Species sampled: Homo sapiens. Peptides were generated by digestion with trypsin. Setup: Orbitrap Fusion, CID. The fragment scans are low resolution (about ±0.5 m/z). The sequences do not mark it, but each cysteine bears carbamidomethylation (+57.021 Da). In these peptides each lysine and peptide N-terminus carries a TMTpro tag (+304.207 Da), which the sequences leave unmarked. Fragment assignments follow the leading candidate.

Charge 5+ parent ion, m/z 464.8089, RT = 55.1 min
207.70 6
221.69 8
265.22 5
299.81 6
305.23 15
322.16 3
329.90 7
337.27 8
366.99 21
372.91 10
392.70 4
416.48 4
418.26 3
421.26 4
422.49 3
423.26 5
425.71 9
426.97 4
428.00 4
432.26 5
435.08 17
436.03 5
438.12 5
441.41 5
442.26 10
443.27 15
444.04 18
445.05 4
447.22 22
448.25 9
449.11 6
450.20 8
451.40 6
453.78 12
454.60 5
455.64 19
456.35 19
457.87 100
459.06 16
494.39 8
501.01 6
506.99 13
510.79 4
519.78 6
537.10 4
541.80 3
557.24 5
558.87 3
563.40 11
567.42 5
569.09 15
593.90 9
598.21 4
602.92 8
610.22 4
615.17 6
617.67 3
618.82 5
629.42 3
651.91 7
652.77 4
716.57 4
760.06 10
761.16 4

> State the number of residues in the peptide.
Peptide length = 18 residues.

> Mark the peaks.
- 456.35: y4
- 425.71: y8++
- 372.91: y10+++
- 435.08: y12+++
- 760.06: y14++
- 506.99: y14+++
- 569.09: y15+++
- 442.26: b1
- 602.92: b8++

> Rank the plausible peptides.
* HSSWSEGEEHGYSSGHSR: 95%

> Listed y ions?
y4, y8, y10, y12, y14 and y15.